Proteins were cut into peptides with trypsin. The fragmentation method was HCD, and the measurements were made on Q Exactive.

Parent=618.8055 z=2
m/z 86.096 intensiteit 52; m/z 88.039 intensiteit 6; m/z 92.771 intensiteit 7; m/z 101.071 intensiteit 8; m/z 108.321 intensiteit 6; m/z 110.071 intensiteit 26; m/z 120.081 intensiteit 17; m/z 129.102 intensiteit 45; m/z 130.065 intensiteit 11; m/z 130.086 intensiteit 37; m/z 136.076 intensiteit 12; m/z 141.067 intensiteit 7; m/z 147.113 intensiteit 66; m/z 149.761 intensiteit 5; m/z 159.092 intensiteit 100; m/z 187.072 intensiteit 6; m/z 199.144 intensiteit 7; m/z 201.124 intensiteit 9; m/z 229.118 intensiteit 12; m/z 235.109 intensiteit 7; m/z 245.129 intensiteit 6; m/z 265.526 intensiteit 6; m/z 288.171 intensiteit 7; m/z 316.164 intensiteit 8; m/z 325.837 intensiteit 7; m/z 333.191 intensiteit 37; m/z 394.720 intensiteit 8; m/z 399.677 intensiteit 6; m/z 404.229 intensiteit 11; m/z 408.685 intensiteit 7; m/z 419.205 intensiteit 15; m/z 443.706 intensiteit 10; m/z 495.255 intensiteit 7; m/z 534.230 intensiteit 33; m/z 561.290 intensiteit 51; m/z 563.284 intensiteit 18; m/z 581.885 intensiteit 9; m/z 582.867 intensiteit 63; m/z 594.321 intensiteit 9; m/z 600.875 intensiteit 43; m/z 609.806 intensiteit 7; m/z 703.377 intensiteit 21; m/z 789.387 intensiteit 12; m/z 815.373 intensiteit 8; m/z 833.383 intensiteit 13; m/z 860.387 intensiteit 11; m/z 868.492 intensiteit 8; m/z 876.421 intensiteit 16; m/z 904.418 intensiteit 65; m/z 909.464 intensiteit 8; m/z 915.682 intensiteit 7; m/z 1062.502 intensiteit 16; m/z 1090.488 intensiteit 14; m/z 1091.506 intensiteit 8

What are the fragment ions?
{"y1+": 147.113, "y2+": 333.191, "y3+": 404.229, "y6+": 703.377, "y9++": 561.290, "b3+": 419.205, "b4+": 534.230, "b7+": 833.383, "b8+": 904.418, "b9+": 1090.488, "y1-H2O+": 129.102, "y1-NH3+": 130.086, "y2-NH3+": 316.164, "b7-H2O+": 815.373, "b8-H2O++": 443.706, "a1+": 88.039, "a2+": 235.109, "a8+": 876.421, "a9+": 1062.502, "Imm-F": 120.081, "Imm-W": 159.092}

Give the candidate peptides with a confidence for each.
DFRDPTTAWK
Reliability: 99%
Runners-up: -

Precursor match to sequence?
The error is +2.4 ppm relative to the theoretical m/z of 618.8040.

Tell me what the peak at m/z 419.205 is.
What appears at m/z 419.205 is b3+, namely the first 3 residues (DFR), charge 1+.

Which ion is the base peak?
m/z 159.092 corresponds to Imm-W, i.e. the immonium ion of tryptophan.

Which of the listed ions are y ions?
y1, y2, y3, y6 and y9.